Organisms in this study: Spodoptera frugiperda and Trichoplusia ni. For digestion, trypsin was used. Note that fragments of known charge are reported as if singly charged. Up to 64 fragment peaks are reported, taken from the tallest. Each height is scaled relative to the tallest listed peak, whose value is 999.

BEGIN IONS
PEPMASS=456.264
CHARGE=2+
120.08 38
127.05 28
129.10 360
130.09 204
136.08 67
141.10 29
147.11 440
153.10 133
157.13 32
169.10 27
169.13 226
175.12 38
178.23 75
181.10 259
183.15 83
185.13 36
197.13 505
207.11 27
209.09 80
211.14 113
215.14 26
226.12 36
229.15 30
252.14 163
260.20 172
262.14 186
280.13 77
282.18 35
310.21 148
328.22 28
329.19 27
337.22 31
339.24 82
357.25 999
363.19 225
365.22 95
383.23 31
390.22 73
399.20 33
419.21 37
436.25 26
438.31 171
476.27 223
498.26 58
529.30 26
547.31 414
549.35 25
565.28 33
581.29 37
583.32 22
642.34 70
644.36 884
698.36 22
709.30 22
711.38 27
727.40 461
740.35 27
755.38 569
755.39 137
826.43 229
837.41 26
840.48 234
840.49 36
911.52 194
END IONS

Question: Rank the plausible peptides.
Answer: ALT(-h2o)PALTDK
ID confidence: 90%

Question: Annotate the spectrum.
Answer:
y1-18: 129.10
y1-17: 130.09
y1: 147.11
a2: 157.13
b2: 185.13
int T(-h2o)PA: 252.14
y2: 262.14
int PAL: 282.18
a4: 337.22
y3: 363.19
b4: 365.22
int PALT: 383.23
b5: 436.25
y4: 476.27
int PALTD: 498.26
y5-18: 529.30
y5: 547.31
b6: 549.35
y6: 644.36
y7: 727.40
y8: 840.48
p: 911.52